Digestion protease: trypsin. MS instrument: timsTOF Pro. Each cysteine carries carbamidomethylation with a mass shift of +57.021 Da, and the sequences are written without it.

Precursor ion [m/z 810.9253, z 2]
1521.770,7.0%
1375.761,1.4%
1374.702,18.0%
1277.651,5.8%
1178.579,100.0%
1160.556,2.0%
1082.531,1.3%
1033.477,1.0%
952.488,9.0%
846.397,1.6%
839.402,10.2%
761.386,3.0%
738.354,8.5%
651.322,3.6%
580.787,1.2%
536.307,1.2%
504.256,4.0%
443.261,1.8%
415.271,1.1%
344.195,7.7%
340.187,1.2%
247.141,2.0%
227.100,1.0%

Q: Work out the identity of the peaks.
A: y4 at 504.26, y5 at 651.32, y6 at 738.35, y7 at 839.40, y8 at 952.49, y10 at 1178.58, y11 at 1277.65, y12 at 1374.70, y13 at 1521.77, y13^2+ at 761.39, b2 at 247.14, b3 at 344.20, b4 at 443.26, y10-H2O at 1160.56, y10-H2O^2+ at 580.79, a4 at 415.27, internal PE at 227.10, internal PEI at 340.19, internal PVPEI at 536.31

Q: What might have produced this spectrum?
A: VFPVPEITSFGNWK (confidence 0.99)

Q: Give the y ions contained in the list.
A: y4, y5, y6, y7, y8, y10, y11, y12 and y13.

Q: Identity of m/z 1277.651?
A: Peak m/z 1277.651 -> y11: the last 11 residues (VPEITSFGNWK), charge 1+.

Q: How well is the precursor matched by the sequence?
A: Error in ppm: +0.8 (calculated m/z 810.9247).